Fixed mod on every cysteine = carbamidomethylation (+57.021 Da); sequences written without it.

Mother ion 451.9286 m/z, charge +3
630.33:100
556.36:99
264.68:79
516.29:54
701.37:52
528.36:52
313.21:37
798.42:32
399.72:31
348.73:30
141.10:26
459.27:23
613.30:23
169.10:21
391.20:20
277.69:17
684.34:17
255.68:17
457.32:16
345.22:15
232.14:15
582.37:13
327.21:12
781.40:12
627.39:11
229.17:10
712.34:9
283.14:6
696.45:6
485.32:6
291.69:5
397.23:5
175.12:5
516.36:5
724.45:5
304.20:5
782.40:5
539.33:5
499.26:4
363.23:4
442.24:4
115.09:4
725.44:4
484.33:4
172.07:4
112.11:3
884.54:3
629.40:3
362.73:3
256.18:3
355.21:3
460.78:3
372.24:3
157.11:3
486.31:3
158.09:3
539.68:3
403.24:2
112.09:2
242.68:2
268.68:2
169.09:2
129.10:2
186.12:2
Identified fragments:
175.12	y1
232.14	y2
345.22	y3
459.27	y4
516.29	y5
630.33	y6
701.37	y7
798.42	y8
399.72	y8^2
372.24	b3
485.32	b4
556.36	b5
327.21	b6^2
724.45	b7
157.11	y1-H2O
158.09	y1-NH3
442.24	y4-NH3
499.26	y5-NH3
613.30	y6-NH3
684.34	y7-NH3
391.20	y8-NH3^2
355.21	b3-NH3
539.33	b5-NH3
457.32	a4
528.36	a5
141.10	internal-AP-CO
169.10	internal-AP
172.07	internal-NG
283.14	internal-PAN
112.09	imm R-NH3
Leading candidate: RKSIAPANGNLGR
Reliability: 99%
Mods: none
Monoisotopic mass: 1352.7637 Da
Precursor mass error: +0.2 ppm
Bond coverage: 10 of 12
Protein match: ERI1 exoribonuclease 2 (ERI2, A8K979)
Position in protein: 15-27
Residues whose order the peaks leave open: R1-S3

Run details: The sample is from Homo sapiens. Proteolysis was carried out with trypsin. Fragmentation by HCD.